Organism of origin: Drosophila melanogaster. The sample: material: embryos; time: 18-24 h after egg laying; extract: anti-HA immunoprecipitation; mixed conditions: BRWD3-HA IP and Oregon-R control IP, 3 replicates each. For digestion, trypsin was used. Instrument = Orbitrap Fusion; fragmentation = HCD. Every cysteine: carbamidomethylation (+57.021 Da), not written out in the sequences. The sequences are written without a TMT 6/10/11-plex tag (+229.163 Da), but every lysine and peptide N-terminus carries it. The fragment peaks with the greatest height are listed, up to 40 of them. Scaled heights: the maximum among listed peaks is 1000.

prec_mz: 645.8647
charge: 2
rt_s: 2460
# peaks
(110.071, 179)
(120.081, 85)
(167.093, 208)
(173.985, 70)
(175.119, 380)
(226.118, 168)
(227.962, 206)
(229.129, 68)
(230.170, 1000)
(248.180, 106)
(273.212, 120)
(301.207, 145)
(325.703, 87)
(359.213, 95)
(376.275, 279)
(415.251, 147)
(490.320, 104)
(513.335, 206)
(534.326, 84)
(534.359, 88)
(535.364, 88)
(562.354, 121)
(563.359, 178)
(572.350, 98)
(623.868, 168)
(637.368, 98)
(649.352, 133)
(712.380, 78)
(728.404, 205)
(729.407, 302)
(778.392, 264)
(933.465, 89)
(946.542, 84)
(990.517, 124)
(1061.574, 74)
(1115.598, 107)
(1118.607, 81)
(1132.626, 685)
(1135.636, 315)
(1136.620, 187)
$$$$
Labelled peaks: 376.275 = y_1; 513.335 = y_2; 729.407 = y_4; 990.517 = y_6; 301.207 = b_1; 415.251 = b_2; 649.352 = b_4; 778.392 = b_5; 712.380 = y_4-NH3; 273.212 = a_1; 534.326 = a_3; 110.071 = H immonium; 120.081 = F immonium; 230.170 = cleaved tag
Possible sequences:
* ANFSEHK [very high, 99%]
Modified residues: only the fixed ones | Monoisotopic mass: 1289.7134 Da | Precursor error: +1.1 ppm | Share of listed intensity explained: 43% | Backbone bonds with an ion: 6 of 6 | From protein: Large ribosomal subunit protein eL6 (RpL6, Q9V9W3) | Protein's organism: Drosophila melanogaster | Neutral mass: 1289.715 Da | Residues the ladder does not order: none